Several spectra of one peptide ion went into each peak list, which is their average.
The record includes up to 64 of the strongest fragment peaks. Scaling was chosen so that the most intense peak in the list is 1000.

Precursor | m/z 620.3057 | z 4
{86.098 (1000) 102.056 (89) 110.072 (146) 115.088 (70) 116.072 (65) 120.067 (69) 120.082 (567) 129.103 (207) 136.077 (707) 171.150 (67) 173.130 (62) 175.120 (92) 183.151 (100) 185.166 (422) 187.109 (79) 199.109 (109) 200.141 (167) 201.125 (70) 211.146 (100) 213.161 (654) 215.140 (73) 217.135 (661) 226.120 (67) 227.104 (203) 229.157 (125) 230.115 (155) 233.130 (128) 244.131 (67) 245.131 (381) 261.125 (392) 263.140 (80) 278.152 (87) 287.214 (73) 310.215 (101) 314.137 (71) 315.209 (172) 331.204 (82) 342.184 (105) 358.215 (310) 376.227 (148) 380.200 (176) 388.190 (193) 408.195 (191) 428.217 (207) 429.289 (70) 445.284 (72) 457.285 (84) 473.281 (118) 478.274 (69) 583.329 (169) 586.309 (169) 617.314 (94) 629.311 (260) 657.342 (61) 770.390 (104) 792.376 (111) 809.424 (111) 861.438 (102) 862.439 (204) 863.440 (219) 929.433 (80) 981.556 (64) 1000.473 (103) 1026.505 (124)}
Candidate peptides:
1. VTDFSFELPESLIAHYPMPER | 90%
Mods: none; Theoretical neutral mass: 2477.1937 Da; Share of listed intensity explained: 31%; Bond coverage: 8 of 20; Protein: S-adenosylmethionine:tRNA ribosyltransferase-isomerase (queA, P0A7F9); Location: 3-23; Organism: Escherichia coli
Fragment ions: imm(L/I) (86.098); imm(Y) (136.077); imm(F) (120.082); y5 (629.311); imm(H) (110.072); y6 (792.376); y13²⁺ (770.390); y8 (1000.473); y1 (175.120); imm(E) (102.056); y7 (929.433); internal PES (314.137); b2 (201.125); a2 (173.130); y11²⁺ (657.342)

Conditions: This sample is of Escherichia coli origin. Fragment ions were generated by HCD.